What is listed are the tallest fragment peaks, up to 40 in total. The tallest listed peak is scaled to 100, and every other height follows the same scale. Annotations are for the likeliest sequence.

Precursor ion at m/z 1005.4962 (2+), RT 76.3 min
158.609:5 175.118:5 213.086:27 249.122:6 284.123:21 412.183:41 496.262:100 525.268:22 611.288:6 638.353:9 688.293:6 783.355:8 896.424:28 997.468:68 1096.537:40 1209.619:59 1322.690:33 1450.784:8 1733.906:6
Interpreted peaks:
175.12 → y1 +R
496.26 → y4 +PHS
611.29 → y5 +D
896.42 → y8 +GVE
997.47 → y9 +T
1096.54 → y10 +V
1209.62 → y11 +L
688.29 → b6
249.12 → a2
213.09 → internal PD
284.12 → internal PDA
412.18 → internal PDAQ
525.27 → internal PDAQI
638.35 → internal PDAQIL
Call: EFPDAQILVTGVEDPHSR [very strong, 99%]
Modified residues: none | Bonds covered: 8 of 17 | Precursor neutral mass: 2008.978 Da

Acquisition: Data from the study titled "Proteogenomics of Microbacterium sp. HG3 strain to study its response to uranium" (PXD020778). The sample analysed here came from Microbacterium sp. Digestion was done with trypsin. The data come from Q Exactive HF.